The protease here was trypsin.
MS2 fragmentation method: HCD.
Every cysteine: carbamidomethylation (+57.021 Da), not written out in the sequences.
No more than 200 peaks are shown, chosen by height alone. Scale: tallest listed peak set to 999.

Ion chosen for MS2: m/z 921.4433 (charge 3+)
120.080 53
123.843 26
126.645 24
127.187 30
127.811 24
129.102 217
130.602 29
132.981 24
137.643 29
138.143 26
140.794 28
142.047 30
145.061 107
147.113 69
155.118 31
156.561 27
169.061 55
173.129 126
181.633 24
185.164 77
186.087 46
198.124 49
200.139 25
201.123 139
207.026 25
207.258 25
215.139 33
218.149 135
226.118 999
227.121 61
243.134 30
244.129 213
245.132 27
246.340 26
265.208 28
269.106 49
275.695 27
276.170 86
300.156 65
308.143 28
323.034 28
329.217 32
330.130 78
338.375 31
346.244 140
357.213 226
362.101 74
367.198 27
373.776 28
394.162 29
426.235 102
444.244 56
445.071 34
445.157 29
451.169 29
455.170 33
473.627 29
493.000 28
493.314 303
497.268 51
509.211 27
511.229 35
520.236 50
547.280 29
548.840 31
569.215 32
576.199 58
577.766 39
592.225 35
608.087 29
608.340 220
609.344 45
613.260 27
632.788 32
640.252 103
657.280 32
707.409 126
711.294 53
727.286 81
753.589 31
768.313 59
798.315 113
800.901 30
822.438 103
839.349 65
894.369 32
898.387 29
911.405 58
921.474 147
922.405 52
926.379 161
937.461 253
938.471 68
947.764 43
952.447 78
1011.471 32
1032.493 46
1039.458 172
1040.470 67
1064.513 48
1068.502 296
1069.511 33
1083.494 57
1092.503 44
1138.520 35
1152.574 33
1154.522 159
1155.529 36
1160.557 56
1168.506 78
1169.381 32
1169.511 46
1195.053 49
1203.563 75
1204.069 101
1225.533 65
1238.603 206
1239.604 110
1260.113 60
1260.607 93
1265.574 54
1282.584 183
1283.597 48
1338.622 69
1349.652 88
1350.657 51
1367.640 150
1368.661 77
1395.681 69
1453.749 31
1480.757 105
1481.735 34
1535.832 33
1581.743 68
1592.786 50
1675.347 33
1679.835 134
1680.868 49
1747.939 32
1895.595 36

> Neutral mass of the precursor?
2761.308 Da, from (m/z − 1.00728) × 3.

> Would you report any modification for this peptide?
Yes, as follows: carbamylation on the N-terminus.

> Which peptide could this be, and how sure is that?
(carb)-TVLSANADHMAQIEGLMDDVDFKAK
Confidence: 99%

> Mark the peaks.
immonium F = 120.080; y1-H2O = 129.102; b1 = 145.061; y1 = 147.113; int AN = 186.087; y2-H2O = 200.139; y2-NH3 = 201.123; int IE-CO = 215.139; y2 = 218.149; b2-H2O = 226.118; b2-H2O iso1 = 227.121; int IE = 243.134; b2 = 244.129; int LM = 245.132; int HM = 269.106; int FK = 276.170; int IEG = 300.156; a3 = 329.217; int DDV = 330.130; y3 = 346.244; b3 = 357.213; int MDD = 362.101; b4-H2O = 426.235; b4 = 444.244; int DDVD = 445.157; int ADHM = 455.170; y4 = 493.314; b5-H2O = 497.268; b11 2+ = 577.766; y5 = 608.340; y5 iso1 = 609.344; b12-H2O 2+ = 632.788; y6 = 707.409; y7 = 822.438; y8 = 937.461; y8 iso1 = 938.471; b9 = 952.447; y9 = 1068.502; y9 iso1 = 1069.511; b10 = 1083.494; b11 = 1154.522; b11 iso1 = 1155.529; y22-NH3 2+ = 1195.053; y22 2+ = 1203.563; y22 2+ iso1 = 1204.069; y11 = 1238.603; y11 iso1 = 1239.604; y23 2+ = 1260.113; y23 2+ iso1 = 1260.607; b12 = 1282.584; b12 iso1 = 1283.597; y12-H2O = 1349.652; y12-H2O iso1 = 1350.657; y12 = 1367.640; b13 = 1395.681; b15 = 1581.743; y15 = 1679.835

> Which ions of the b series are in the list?
b1, b2, b3, b4, b9, b10, b11, b12, b13 and b15.

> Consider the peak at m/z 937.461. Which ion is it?
m/z 937.461 is due to y8, that is, the last 8 residues (DDVDFKAK), charge 1+.

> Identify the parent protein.
Hypoxia up-regulated protein 1 (HYOU1, Q9Y4L1), residues 318 to 342.

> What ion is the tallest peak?
That's b2-H2O at m/z 226.118, in other words the first 2 residues (TV), charge 1+ after loss of water.